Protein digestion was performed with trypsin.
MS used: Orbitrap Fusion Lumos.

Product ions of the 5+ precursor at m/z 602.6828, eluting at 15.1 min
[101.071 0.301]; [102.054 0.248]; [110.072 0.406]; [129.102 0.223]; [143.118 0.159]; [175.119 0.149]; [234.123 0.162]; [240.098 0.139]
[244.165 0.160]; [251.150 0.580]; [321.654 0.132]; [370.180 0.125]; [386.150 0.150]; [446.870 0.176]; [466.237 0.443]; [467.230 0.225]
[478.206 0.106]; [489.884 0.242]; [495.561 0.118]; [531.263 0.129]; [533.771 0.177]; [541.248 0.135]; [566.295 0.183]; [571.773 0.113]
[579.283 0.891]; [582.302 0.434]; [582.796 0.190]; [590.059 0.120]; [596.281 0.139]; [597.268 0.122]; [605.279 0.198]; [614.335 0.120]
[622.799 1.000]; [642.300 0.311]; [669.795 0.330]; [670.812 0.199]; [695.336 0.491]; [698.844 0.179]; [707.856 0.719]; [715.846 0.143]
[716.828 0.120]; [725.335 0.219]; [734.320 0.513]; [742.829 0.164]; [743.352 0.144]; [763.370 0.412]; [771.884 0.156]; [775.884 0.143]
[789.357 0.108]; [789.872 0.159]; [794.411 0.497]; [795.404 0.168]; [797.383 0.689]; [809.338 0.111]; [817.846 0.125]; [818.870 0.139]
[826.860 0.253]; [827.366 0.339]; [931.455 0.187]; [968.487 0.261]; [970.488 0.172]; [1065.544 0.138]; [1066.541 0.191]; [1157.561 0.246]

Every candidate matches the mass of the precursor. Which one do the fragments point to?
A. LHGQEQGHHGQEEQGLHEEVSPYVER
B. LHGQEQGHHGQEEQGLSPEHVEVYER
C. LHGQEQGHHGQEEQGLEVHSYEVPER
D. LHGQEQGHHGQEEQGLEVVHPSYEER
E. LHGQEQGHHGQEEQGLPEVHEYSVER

It is B, LHGQEQGHHGQEEQGLSPEHVEVYER.

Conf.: 0.99
Fragment matches: y10²⁺ at 622.80; y9²⁺ at 579.28; y12²⁺ at 707.86; b2 at 251.15; b13²⁺ at 734.32; y6 at 794.41; y5 at 695.34; y7²⁺ at 466.24; y13-NH3²⁺ at 763.37; imm(H) at 110.07; b15²⁺ 13C at 827.37; b12²⁺ at 669.80; imm(Q) at 101.07; b15²⁺ at 826.86; imm(E) at 102.05; y9 at 1157.56; b13³⁺ at 489.88; y3 at 467.23; b11²⁺ at 605.28; y7 at 931.46; y4 at 566.30; y12-H2O²⁺ at 698.84; b12³⁺ at 446.87; y13²⁺ at 771.88; y1 at 175.12; b11-H2O²⁺ at 596.28; b10²⁺ at 541.25; b15-H2O²⁺ at 817.85; b14-H2O²⁺ at 789.36